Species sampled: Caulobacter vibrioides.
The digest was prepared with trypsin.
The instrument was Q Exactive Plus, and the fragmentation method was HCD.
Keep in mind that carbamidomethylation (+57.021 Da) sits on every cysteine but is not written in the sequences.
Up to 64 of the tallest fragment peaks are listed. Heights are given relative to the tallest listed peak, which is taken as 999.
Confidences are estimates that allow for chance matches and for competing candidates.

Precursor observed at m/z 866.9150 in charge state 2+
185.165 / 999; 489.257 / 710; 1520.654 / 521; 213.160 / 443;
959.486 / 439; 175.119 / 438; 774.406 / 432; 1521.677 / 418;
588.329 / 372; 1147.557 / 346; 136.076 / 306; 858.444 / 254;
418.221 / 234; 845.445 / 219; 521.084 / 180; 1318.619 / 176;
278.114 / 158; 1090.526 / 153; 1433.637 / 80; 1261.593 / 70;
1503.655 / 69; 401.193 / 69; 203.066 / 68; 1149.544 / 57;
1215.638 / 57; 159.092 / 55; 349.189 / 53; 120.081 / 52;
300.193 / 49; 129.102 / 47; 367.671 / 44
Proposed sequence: unidentified
Precursor neutral mass: 1731.815 Da